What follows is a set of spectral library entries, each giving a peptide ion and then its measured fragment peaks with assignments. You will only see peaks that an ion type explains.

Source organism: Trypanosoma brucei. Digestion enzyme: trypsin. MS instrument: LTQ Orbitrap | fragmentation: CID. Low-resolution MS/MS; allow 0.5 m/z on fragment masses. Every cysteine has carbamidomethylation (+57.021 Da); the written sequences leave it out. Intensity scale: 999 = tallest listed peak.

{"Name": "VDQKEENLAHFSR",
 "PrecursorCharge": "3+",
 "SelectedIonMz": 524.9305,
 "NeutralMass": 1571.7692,
 "peaks": {"409.36": [116, "y3"],"448.05": [999, "y11-18(3+) or y11-17(3+)"],"453.74": [392, "y11(3+)"],"492.26": [203, "y12(3+)"],"546.41": [170, "y4"],"547.41": [36, "y4 M+1"],"552.01": [105, "y9(2+)"],"582.95": [63, "b10(2+)"],"616.18": [158, "y10(2+)"],"617.53": [103, "y5"],"618.40": [33, "y5 M+1"],"737.70": [90, "y12(2+)"],"843.50": [48, "b7"],"1027.53": [27, "b9"]}}
Estimated probability: 0.99

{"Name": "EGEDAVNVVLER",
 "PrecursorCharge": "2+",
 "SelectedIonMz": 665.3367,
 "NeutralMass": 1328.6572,
 "peaks": {"298.11": [35, "b3-18"],"304.25": [170, "y2"],"399.34": [37, "y3-18"],"413.12": [165, "b4-18"],"417.33": [535, "y3"],"484.11": [607, "b5-18"],"502.28": [90, "b5"],"516.45": [661, "y4"],"572.52": [42, "y10(2+)"],"573.37": [50, "a6"],"583.18": [488, "b6-18"],"601.14": [268, "y11(2+) or b6"],"615.55": [201, "y5"],"729.55": [999, "y6"],"796.37": [563, "b8-18"],"797.31": [89, "b8-18 M+1"],"814.42": [173, "b8"],"828.70": [493, "y7"],"899.52": [147, "y8"],"913.46": [203, "b9"],"1008.44": [73, "b10-18"],"1014.73": [111, "y9"],"1026.50": [148, "b10"],"1155.41": [122, "b11"]}}
Estimated probability: 0.99

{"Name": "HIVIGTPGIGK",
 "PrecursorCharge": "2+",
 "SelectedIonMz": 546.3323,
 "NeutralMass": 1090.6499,
 "peaks": {"187.14": [45, "y2-17"],"223.18": [139, "a2"],"251.18": [262, "b2"],"332.35": [183, "b3-18"],"350.18": [149, "b3"],"463.39": [98, "b4"],"471.37": [57, "y5"],"520.43": [63, "b5"],"537.29": [530, "p-18(2+)"],"841.53": [999, "y9"],"842.55": [89, "y9 M+1"],"954.59": [109, "y10"]}}
Estimated probability: 0.99

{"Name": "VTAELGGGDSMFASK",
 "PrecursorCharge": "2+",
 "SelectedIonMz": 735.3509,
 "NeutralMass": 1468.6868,
 "peaks": {"305.27": [92, "y3"],"514.20": [149, "b5"],"535.39": [134, "y11(2+)"],"571.29": [130, "b6"],"667.46": [117, "b8-18"],"685.82": [134, "y14(2+)"],"725.94": [386, "p-18(2+)"],"842.50": [246, "y8"],"899.41": [323, "y9"],"956.46": [999, "y10"],"1069.55": [347, "y11"],"1165.49": [86, "b12"],"1198.59": [124, "y12"],"1236.66": [138, "b13"]}}
Estimated probability: 0.99

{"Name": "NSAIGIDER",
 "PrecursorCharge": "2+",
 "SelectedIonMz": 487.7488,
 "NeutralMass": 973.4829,
 "peaks": {"273.17": [180, "b3"],"304.21": [53, "y2"],"358.25": [72, "a4"],"386.21": [287, "b4"],"425.16": [131, "b5-18"],"426.22": [594, "b5-17"],"431.01": [250, "y8(2+)"],"478.68": [999, "p-18(2+)"],"539.36": [52, "b6-17"],"556.46": [95, "b6"],"589.46": [609, "y5"],"590.40": [93, "y5 M+1"],"702.46": [294, "y6"],"773.60": [89, "y7"]}}
Estimated probability: 0.99